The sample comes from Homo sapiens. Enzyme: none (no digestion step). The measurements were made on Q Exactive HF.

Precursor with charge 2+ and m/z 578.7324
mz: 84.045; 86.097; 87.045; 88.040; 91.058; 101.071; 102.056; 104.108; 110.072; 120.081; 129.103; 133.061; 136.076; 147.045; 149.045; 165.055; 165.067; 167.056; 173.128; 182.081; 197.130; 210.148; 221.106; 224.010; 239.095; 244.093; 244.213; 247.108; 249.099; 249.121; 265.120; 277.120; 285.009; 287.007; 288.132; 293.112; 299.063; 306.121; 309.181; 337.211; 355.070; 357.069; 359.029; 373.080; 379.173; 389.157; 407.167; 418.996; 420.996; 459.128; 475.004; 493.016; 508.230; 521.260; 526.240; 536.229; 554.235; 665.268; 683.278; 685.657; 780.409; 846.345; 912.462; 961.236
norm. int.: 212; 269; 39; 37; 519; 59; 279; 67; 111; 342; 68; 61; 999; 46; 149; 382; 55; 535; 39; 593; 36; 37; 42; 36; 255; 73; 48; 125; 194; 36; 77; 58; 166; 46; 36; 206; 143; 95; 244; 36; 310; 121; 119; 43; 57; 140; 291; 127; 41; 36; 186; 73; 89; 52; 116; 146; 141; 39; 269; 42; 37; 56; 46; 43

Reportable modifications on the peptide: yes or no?
Yes; cyclisation to pyroglutamate on the N-terminus.

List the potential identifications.
(-17.03)-QHGTFEYEY - very strong

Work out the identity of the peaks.
182.081: y1 | 249.099: b2 | 306.121: b3 | 407.167: b4 | 554.235: b5 | 683.278: b6 | 846.345: b7 | 293.112: y2-H2O | 389.157: b4-H2O | 536.229: b5-H2O | 665.268: b6-H2O | 84.045: a1 | 221.106: a2 | 379.173: a4 | 526.240: a5 | 277.120: internal-FE | 101.071: Q immonium | 102.056: E immonium | 110.072: H immonium | 120.081: F immonium | 136.076: Y immonium

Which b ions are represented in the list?
b2, b3, b4, b5, b6 and b7.

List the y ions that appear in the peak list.
y1.

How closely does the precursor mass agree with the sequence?
Calc. m/z 578.7327, error -0.6 ppm.

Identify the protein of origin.
Splicing factor, proline- and glutamine-rich (SFPQ, P23246), residues 482 to 490.